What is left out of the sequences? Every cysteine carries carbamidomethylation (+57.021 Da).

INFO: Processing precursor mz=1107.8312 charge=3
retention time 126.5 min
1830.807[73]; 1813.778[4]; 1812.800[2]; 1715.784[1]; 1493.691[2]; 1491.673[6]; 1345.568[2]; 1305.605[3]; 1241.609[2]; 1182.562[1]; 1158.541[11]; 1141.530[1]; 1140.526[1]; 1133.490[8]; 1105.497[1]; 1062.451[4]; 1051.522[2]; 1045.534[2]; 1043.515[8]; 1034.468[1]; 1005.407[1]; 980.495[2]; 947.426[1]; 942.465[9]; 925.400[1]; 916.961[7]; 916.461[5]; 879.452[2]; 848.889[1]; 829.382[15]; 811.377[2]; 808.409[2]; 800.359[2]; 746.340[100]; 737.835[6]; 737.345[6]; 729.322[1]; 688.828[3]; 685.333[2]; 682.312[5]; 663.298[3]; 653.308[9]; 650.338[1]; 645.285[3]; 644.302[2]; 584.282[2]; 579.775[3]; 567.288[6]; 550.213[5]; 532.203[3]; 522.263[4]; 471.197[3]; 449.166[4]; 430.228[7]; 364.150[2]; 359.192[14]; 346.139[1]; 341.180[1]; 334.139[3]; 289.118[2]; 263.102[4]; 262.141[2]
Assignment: ELTTTTEM[Oxidation]MMGRFERDAFDTLFDHAPDK (confidence 0.35) or ELTTTTEMM[Oxidation]MGRFERDAFDTLFDHAPDK (confidence 0.30) or ELTTTTEMMM[Oxidation]GRFERDAFDTLFDHAPDK (confidence 0.25)
The doubt is over which residue is modified.
Species: Homo sapiens
Measured neutral mass: 3320.472 Da
Interpreted peaks (first sequence):
746.340,y13²⁺
1830.807,b15
829.382,y7
359.192,y3
1158.541,y10
653.308,y11²⁺
942.465,y8
1043.515,y9
430.228,y4
567.288,y5
737.835,y13-NH3²⁺
1491.673,y13
682.312,y6
263.102,FD internal
1813.778,b15-NH3
522.263,y9²⁺
449.166,DAFD internal
579.775,y10²⁺
334.139,DAF internal
688.828,y12²⁺
471.197,FDHA internal
1305.605,y11
1812.800,b15-H2O
644.302,y11-H2O²⁺
262.141,y2
364.150,FDT internal
811.377,y7-H2O
346.139,FDT-H2O internal
1141.530,y10-H2O+i
1140.526,y10-H2O
341.180,y3-H2O

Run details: The analysed material came from Homo sapiens. Recorded for this sample: material: peripheral blood mononuclear cell nuclear extract; treatment: none (nuclear proteome); extract: nuclear extract, FASP digest; method: label-free, SAX fractionation; fraction: SAX pH 3. Precursor fragmentation: HCD.